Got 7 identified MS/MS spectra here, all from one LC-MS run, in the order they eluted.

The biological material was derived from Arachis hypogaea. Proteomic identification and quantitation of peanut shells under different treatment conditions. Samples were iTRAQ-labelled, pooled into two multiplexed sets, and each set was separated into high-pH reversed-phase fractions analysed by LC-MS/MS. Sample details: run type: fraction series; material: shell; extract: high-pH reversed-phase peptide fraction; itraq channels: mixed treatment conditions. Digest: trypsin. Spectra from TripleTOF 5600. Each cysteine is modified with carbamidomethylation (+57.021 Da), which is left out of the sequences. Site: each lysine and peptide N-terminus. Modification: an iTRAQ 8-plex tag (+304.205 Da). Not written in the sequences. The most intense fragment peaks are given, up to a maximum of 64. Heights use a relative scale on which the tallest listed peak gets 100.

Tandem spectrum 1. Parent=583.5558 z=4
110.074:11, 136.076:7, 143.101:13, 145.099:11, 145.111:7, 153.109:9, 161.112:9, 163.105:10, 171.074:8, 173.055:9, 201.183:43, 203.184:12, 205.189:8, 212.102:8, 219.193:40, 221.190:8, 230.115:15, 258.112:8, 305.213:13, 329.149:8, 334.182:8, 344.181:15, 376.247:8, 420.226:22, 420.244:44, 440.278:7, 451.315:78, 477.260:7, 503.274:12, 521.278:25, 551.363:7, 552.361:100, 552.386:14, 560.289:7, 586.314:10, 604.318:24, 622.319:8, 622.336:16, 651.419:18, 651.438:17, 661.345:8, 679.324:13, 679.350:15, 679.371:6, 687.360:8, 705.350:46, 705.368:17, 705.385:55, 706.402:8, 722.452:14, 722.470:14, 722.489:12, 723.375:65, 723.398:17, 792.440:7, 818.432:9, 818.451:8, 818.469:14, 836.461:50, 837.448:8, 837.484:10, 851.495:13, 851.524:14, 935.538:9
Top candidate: DTTTIVGDGSTQEAVTK
Assignment confidence: 0.99
Alternatives: none
Calculated monoisotopic mass: 2330.2427 Da | Precursor error: -20.8 ppm | Backbone bonds with an ion: 11 of 16
Peak identities:
- internal GD, 173.055
- internal TQ-H2O, 212.102
- internal TQ, 230.115
- whole tag, 305.213
- b1, 420.244
- y1, 451.315
- b2-H2O, 503.274
- b2, 521.278
- y2, 552.361
- b3-H2O, 604.318
- b3, 622.336
- y3, 651.438
- y10-H2O²⁺, 661.345
- b4-H2O, 705.368
- y4, 722.470
- b4, 723.375
- b5-H2O, 818.451
- b5, 836.461
- y5, 851.524
- b6, 935.538

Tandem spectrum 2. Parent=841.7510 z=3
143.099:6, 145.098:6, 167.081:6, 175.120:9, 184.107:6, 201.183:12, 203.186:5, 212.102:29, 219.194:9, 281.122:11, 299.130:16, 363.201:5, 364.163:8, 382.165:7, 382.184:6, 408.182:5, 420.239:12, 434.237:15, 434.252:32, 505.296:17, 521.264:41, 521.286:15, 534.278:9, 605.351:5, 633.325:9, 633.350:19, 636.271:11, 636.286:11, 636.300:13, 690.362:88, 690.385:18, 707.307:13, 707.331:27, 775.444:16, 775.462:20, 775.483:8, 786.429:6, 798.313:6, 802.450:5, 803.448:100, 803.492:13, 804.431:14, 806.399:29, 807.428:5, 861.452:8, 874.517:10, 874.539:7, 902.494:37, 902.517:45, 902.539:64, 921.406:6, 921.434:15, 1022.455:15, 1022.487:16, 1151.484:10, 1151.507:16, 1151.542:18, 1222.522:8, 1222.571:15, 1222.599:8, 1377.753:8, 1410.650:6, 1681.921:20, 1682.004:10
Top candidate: EAQGLVPNSTAETDVADSATSR
Assignment confidence: 0.99
Alternatives: none
Calculated monoisotopic mass: 2522.2403 Da | Precursor error: -3.6 ppm | Backbone bonds with an ion: 18 of 21
Peak identities:
- y1, 175.120
- internal PN-CO, 184.107
- internal PN, 212.102
- y3, 363.201
- y4, 434.237
- b1, 434.252
- b2, 505.296
- y5, 521.264
- a3, 605.351
- b3, 633.350
- y6, 636.300
- b4, 690.362
- y7, 707.331
- a5, 775.462
- b5-NH3, 786.429
- b5, 803.448
- y8, 806.399
- b6, 902.517
- y9, 921.434
- y10, 1022.487
- y11, 1151.507
- y12, 1222.571
- y14, 1410.650

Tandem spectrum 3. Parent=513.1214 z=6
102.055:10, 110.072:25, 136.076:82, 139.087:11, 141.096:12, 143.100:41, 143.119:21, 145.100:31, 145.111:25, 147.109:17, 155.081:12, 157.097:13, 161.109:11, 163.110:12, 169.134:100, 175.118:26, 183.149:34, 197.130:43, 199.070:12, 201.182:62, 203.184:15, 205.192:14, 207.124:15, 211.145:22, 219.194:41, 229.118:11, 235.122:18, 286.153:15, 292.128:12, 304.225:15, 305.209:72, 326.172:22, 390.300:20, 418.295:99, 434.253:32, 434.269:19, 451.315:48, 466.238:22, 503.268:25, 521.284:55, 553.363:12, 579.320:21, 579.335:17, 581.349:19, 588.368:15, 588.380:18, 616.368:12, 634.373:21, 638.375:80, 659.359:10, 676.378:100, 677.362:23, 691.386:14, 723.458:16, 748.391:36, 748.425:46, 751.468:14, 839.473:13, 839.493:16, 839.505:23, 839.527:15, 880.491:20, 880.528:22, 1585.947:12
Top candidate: LYGIEPVESPVLSGGKPGPHK
Assignment confidence: 0.90
Alternatives: none
Calculated monoisotopic mass: 3072.7740 Da | Precursor error: -29.0 ppm | Backbone bonds with an ion: 9 of 20
Peak identities:
- immonium E, 102.055
- immonium H, 110.072
- immonium Y, 136.076
- whole tag, 305.209
- a1, 390.300
- b1, 418.295
- y1, 451.315
- a2, 553.363
- b2, 581.349
- y2, 588.380
- internal SGGK, 634.373
- b3, 638.375
- b4, 751.468
- y5, 839.505
- b5, 880.491
- y10, 1585.947

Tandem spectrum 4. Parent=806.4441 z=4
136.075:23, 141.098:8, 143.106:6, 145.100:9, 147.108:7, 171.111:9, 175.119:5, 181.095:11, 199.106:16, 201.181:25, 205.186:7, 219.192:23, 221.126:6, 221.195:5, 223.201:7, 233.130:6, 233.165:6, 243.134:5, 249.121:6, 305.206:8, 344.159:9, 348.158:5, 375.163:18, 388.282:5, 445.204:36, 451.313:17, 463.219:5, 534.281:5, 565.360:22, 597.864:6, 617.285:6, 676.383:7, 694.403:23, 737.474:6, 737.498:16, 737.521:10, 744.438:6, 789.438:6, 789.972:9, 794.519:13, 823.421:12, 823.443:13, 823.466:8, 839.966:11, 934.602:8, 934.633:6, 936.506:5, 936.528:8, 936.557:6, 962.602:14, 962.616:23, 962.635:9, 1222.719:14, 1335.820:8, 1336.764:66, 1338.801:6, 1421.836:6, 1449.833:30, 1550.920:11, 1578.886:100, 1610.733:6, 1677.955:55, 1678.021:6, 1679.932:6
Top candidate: KGPAPYNLEVPTYTFLEENK
Assignment confidence: 0.99
Alternatives: none
Calculated monoisotopic mass: 3221.7740 Da | Precursor error: -8.3 ppm | Backbone bonds with an ion: 13 of 19
Peak identities:
- immonium Y, 136.075
- internal PT-CO, 171.111
- internal PT-H2O, 181.095
- internal PT, 199.106
- internal TF-CO, 221.126
- internal LE, 243.134
- internal TF, 249.121
- internal PYN, 375.163
- y1, 451.313
- y2, 565.360
- internal PYNLE, 617.285
- y3-H2O, 676.383
- y3, 694.403
- b1, 737.521
- b9²⁺, 789.972
- b2, 794.519
- y4, 823.443
- y5, 936.528
- b4, 962.616
- b6, 1222.719
- b7, 1336.764
- b8, 1449.833
- b9, 1578.886
- b10, 1677.955

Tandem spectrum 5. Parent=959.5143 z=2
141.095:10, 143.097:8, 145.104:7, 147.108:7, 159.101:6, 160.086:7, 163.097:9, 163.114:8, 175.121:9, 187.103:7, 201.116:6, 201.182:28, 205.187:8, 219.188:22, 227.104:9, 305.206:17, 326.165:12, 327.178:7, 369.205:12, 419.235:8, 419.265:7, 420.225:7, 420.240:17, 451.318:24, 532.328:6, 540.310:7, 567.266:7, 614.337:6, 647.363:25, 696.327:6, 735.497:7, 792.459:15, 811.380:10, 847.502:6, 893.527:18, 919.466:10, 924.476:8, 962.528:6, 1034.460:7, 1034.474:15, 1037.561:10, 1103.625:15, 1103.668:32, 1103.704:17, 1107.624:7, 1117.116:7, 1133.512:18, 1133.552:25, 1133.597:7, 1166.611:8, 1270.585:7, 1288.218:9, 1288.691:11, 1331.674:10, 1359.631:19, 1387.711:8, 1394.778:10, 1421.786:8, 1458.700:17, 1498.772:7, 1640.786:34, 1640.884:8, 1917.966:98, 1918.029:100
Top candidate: DFEDILEAETK
Assignment confidence: 0.90
Alternatives: none
Calculated monoisotopic mass: 1917.0192 Da | Precursor error: -2.7 ppm | Backbone bonds with an ion: 6 of 10
Peak identities:
- b1, 420.240
- y1, 451.318
- b4, 811.380
- b5, 924.476
- b6, 1037.561
- b7, 1166.611
- y10, 1498.772
- precursor, 1918.029

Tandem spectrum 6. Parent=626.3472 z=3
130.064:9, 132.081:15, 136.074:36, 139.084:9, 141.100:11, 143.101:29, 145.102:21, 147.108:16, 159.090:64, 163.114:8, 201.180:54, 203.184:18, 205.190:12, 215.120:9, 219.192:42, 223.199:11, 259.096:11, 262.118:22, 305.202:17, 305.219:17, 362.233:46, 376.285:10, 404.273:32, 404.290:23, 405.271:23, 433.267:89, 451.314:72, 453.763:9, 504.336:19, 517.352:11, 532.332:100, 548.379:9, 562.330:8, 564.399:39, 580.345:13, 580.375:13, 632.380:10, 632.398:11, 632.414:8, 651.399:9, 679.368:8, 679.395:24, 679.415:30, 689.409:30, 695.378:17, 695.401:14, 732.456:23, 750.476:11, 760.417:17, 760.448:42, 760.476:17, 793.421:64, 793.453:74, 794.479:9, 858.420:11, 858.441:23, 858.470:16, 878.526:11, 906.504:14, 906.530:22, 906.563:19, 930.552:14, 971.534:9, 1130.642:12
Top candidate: GAVFNLIYDEK
Assignment confidence: 0.99
Alternatives: none
Calculated monoisotopic mass: 1876.0556 Da | Precursor error: -19.1 ppm | Backbone bonds with an ion: 10 of 10
Peak identities:
- immonium Y, 136.074
- b1, 362.233
- a2, 405.271
- b2, 433.267
- y1, 451.314
- a3, 504.336
- b3, 532.332
- y2, 580.345
- b4, 679.415
- y3, 695.378
- b5, 793.453
- y4, 858.441
- b6, 906.530
- y5, 971.534

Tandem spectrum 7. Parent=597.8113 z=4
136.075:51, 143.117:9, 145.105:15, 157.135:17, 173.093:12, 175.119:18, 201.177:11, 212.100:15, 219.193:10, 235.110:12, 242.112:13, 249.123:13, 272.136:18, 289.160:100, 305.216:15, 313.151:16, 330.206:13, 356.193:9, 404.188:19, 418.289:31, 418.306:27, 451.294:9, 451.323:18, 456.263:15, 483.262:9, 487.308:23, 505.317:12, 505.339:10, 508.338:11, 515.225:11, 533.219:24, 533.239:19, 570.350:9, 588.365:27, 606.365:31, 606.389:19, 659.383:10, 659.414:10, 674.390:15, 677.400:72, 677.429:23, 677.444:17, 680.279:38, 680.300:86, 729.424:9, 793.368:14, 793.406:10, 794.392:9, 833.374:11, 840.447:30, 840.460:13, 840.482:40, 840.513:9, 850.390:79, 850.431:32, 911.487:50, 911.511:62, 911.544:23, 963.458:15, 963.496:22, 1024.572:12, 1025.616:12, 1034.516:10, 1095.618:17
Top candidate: LSTAYAIATGTALGIFEDNR
Assignment confidence: 0.99
Alternatives: none
Calculated monoisotopic mass: 2387.2639 Da | Precursor error: -20.0 ppm | Backbone bonds with an ion: 13 of 19
Peak identities:
- immonium Y, 136.075
- internal TA, 173.093
- y1, 175.119
- y2-NH3, 272.136
- y2, 289.160
- y3, 404.188
- b1, 418.289
- y4-H2O, 515.225
- y4, 533.239
- b3-H2O, 588.365
- b3, 606.365
- b4-H2O, 659.414
- y5, 680.300
- y7-NH3, 833.374
- b5, 840.482
- y7, 850.390
- b6, 911.511
- y8, 963.496
- y9, 1034.516
- b8, 1095.618